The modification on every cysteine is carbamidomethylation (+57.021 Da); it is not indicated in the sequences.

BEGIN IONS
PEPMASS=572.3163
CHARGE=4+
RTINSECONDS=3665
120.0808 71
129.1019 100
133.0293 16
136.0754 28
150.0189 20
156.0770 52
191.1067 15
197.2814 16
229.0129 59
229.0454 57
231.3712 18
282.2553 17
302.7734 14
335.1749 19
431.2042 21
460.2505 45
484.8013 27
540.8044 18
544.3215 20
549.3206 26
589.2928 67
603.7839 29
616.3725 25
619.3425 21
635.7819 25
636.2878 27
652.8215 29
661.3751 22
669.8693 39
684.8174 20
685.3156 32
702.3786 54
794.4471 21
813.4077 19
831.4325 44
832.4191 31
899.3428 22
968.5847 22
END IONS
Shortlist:
1. KIERTVQIEASTVEIEERGV: 90%
Mods: none; Monoisotopic mass: 2285.2227 Da; Precursor mass error: +5.9 ppm; Explained intensity: 32%; Bonds covered: 6 of 19; Precursor neutral mass: 2285.236 Da; Order not fixed by the main ion series: K1-I8, A10-V13, E17-V20
Fragment assignments: 460.2505 y(4), 589.2928 y(5) +E, 702.3786 y(6) +I, 831.4325 y(7) +E, 968.5847 b(8), 484.8013 b(8)²⁺, 549.3206 b(9)²⁺ +E, 813.4077 y(7)-H2O, 540.8044 b(9)-NH3²⁺, 619.3425 b(11)-H2O²⁺, 669.8693 b(12)-H2O²⁺

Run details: Material from Homo sapiens was analysed. Cleavage enzyme: Lys-N. The spectra come from Orbitrap Eclipse, and fragmentation was by HCD.